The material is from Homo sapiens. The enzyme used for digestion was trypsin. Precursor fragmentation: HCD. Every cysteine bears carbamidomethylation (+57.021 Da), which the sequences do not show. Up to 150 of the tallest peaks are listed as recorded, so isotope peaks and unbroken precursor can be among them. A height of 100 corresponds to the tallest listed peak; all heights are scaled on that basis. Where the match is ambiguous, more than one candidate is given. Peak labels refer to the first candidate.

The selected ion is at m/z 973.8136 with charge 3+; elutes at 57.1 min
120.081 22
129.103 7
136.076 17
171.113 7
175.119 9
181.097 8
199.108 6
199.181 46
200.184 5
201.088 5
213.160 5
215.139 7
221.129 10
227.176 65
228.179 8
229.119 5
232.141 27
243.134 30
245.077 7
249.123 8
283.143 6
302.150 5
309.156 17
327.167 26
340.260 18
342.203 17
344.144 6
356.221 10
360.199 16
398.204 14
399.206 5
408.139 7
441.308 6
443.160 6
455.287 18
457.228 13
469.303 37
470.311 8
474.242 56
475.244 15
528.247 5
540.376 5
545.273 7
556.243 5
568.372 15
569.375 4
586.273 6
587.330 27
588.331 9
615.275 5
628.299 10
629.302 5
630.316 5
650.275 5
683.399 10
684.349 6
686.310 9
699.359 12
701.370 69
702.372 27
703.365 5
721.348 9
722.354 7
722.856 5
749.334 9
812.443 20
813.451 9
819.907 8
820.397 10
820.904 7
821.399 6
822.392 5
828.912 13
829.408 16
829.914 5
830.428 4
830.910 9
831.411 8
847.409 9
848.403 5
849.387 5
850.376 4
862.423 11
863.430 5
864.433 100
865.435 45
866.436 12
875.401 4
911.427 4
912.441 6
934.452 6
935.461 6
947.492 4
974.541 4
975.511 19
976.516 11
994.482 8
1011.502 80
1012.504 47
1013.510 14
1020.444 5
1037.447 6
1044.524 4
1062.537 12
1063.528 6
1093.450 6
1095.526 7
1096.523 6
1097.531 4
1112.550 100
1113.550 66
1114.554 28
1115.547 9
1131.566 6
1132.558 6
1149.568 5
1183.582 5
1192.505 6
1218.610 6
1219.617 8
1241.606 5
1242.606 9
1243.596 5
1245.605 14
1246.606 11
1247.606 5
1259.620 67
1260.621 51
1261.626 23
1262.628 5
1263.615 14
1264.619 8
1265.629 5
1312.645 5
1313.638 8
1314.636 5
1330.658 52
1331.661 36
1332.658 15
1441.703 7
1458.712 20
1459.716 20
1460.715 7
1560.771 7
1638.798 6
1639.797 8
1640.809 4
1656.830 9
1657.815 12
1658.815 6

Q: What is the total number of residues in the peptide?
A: It has 25 residues.

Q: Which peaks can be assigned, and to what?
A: 120.081 is immonium F; 136.076 is immonium Y; 171.113 is internal PT-CO; 175.119 is y1+; 181.097 is internal PT-H2O; 199.108 is internal PT; 199.181 is a2+; 200.184 is a2+ iso1; 215.139 is internal IE-CO; 221.129 is internal FT-CO; 227.176 is b2+; 228.179 is b2+ iso1; 229.119 is internal EV; 232.141 is y2+; 243.134 is internal IE; 245.077 is internal DE; 249.123 is internal FT; 309.156 is internal PTQ-H2O; 327.167 is internal PTQ; 340.260 is b3+; 342.203 is internal IEV; 344.144 is internal EVD; 356.221 is internal IIE; 360.199 is y3+; 398.204 is internal PTQA; 399.206 is internal PTQA iso1; 408.139 is internal DEY; 441.308 is a4+; 455.287 is internal IIEV; 457.228 is internal IEVD; 469.303 is b4+; 470.311 is b4+ iso1; 474.242 is y4+; 475.244 is y4+ iso1; 540.376 is a5+; 545.273 is internal PTQAF; 568.372 is b5+; 569.375 is b5+ iso1; 587.330 is y5+; 588.331 is y5+ iso1; 630.316 is y10++; 683.399 is b6+; 684.349 is y6-NH3+; 701.370 is y6+; 702.372 is y6+ iso1; 721.348 is y12-NH3++; 812.443 is b7+; 813.451 is b7+ iso1; 819.907 is y14-H2O++; 820.397 is y14-NH3++; 820.904 is y14-NH3++ iso1; 821.399 is y14-NH3++ iso2; 828.912 is y14++; 829.408 is y14++ iso1; 829.914 is y14++ iso2; 847.409 is y7-NH3+; 864.433 is y7+; 865.435 is y7+ iso1; 866.436 is y7+ iso2; 975.511 is b8+; 976.516 is b8+ iso1; 994.482 is y8-NH3+; 1011.502 is y8+; 1012.504 is y8+ iso1; 1013.510 is y8+ iso2; 1044.524 is b9-H2O+; 1062.537 is b9+; 1095.526 is y9-NH3+; 1096.523 is y9-NH3+ iso1; 1097.531 is y9-NH3+ iso2; 1112.550 is y9+; 1113.550 is y9+ iso1; 1114.554 is y9+ iso2; 1131.566 is b10-H2O+; 1149.568 is b10+; 1241.606 is y10-H2O+; 1245.605 is b11-H2O+; 1246.606 is b11-H2O+ iso1; 1247.606 is b11-H2O+ iso2; 1259.620 is y10+; 1260.621 is y10+ iso1; 1261.626 is y10+ iso2; 1262.628 is y10+ iso3; 1263.615 is b11+; 1264.619 is b11+ iso1; 1265.629 is b11+ iso2; 1312.645 is y11-H2O+; 1313.638 is y11-NH3+; 1314.636 is y11-NH3+ iso1; 1330.658 is y11+; 1331.661 is y11+ iso1; 1332.658 is y11+ iso2; 1458.712 is y12+; 1459.716 is y12+ iso1; 1460.715 is y12+ iso2; 1638.798 is y14-H2O+; 1639.797 is y14-NH3+; 1640.809 is y14-NH3+ iso1; 1656.830 is y14+

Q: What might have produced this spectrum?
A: LIIEVDEYSSNPTQAFTFYNINQGR
Est. probability: 0.99

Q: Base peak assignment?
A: Peak m/z 1112.550 -> y9+: the last 9 residues (TFYNINQGR), charge 1+.

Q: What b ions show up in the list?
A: b2, b3, b4, b5, b6, b7, b8, b9, b10 and b11.

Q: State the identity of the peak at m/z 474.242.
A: The annotation at m/z 474.242 is y4+, which stands for the last 4 residues (NQGR), charge 1+.